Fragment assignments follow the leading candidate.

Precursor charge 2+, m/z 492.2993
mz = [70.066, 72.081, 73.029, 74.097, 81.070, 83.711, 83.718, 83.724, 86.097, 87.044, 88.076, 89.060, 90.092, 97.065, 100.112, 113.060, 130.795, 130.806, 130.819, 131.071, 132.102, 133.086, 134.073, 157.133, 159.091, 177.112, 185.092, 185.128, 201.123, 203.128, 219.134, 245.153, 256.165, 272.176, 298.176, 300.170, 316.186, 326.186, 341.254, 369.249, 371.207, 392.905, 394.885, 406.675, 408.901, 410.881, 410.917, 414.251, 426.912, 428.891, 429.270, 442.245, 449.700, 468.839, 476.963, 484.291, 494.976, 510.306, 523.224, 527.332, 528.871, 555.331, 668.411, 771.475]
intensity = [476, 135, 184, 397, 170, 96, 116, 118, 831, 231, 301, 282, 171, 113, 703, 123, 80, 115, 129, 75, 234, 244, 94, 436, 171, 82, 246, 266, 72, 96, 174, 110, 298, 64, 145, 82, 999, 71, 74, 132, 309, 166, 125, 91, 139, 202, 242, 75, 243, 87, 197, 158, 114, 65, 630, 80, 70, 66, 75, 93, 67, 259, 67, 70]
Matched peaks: 132.102 y1; 219.134 y2; 316.186 y3; 429.270 y4; 185.128 b2; 256.165 b3; 369.249 b4; 555.331 b5; 668.411 b6; 201.123 y2-H2O; 298.176 y3-H2O; 157.133 a2; 341.254 a4; 527.332 a5; 371.207 int ALW; 484.291 int LALW; 510.306 int LWIP; 70.066 imm P; 86.097 imm L/I; 159.091 imm W
Potential peptides:
* ALALWIPSL	99%
Mods: none; Error: -1.1 ppm; Explained intensity: 43%; Protein's organism: Homo sapiens

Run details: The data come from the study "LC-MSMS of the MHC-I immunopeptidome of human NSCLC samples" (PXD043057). The sample was prepared from Homo sapiens. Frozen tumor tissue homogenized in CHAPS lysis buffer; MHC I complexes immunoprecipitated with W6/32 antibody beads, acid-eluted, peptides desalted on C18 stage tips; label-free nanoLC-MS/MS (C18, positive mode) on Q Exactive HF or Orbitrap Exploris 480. Keep in mind that nobody digested this sample with a protease before measuring it.